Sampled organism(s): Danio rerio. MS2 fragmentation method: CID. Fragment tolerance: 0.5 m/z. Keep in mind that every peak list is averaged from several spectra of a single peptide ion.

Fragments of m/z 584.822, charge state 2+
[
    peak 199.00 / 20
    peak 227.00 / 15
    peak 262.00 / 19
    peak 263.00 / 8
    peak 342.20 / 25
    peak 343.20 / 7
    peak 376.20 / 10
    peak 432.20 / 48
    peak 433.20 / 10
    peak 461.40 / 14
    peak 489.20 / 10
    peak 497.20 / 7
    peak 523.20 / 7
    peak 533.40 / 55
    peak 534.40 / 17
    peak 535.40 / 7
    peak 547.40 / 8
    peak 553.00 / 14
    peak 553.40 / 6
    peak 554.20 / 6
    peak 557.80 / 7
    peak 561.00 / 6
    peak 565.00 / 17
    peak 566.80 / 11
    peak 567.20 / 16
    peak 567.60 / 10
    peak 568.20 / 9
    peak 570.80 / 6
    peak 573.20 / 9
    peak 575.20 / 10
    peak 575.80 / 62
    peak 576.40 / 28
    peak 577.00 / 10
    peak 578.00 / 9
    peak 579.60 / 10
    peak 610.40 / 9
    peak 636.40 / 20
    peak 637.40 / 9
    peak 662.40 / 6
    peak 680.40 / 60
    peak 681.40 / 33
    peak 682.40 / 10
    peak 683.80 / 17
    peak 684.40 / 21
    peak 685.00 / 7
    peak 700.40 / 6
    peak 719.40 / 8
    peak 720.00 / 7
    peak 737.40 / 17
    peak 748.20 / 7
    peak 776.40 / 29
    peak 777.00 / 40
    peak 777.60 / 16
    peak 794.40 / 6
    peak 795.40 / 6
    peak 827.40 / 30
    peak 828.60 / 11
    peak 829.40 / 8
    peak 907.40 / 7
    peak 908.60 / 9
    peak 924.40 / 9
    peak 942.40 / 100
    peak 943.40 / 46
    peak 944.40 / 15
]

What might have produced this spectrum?
LLDFFTGLSR - 99%

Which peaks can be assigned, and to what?
y(2) at 262.00, y(4) at 432.20, y(5) at 533.40, y(6) at 680.40, y(7) at 827.40, y(8) at 942.40, b(3) at 342.20, b(4) at 489.20, b(5) at 636.40, b(6) at 737.40, b(7) at 794.40, b(8) at 907.40, y(6)-H2O at 662.40, y(8)-H2O at 924.40, b(6)-H2O at 719.40, b(7)-H2O at 776.40, precursor-H2O++ at 575.80, y(4) isotope at 433.20, y(5) isotope at 534.40, b(5) isotope at 637.40, y(6) isotope at 681.40, y(7) isotope at 828.60, y(8) isotope at 943.40

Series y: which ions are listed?
y2, y4, y5, y6, y7 and y8.

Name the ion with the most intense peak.
Peak at m/z 942.40, assigned y(8): the last 8 residues (DFFTGLSR), charge 1+.

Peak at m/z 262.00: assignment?
Peak at m/z 262.00, assigned y(2): the last 2 residues (SR), charge 1+.

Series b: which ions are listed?
b3, b4, b5, b6, b7 and b8.